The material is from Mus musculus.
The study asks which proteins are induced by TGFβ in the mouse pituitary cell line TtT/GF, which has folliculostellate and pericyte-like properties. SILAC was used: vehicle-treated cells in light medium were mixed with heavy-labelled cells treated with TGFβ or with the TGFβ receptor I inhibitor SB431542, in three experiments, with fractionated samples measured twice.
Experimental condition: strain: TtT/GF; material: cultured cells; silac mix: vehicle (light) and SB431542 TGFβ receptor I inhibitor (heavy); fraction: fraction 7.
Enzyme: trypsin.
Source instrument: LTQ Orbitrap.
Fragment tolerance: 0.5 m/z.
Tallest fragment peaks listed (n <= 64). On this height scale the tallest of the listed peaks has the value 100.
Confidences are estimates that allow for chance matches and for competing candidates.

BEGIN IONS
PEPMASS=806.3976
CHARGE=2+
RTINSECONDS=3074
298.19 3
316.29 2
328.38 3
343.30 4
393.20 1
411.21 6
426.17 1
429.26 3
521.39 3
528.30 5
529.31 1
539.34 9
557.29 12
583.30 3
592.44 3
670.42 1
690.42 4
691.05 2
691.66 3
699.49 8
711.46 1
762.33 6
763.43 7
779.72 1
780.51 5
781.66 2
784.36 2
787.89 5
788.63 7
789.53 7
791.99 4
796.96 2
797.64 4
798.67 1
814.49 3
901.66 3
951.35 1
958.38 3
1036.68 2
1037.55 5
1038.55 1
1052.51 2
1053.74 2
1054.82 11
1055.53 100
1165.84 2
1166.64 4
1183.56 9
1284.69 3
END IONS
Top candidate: TITLQPGSPC[+57.0215]NDFR[+6.0201], 99%
Calculated mass: 1610.7818 Da
Precursor error: -0.7 ppm
Explained intensity: 67%
Bond coverage: 8 of 13
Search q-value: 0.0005
Protein match: Disintegrin and metalloproteinase domain-containing protein 10 (Adam10, O35598)
Location: 624-637
Measured neutral mass: 1610.781 Da
Stretches of unproven order: T1-I2, P9-D12, F13-R14
Ion assignments:
b3-H2O	298.19
b3	316.29
y2	328.38
b4-H2O	411.21
b4	429.26
y9^2	528.30
b5-H2O	539.34
y4 or b5	557.29
y10-H2O^2	583.30
y10^2	592.44
y12-H2O^2	690.42
y12^2	699.49
b7	711.46
b8-H2O	780.51
b8-H2O isotope	781.66
p-H2O^2	797.64
y6	814.49
y8	958.38
y9	1055.53
y10	1183.56
b12	1284.69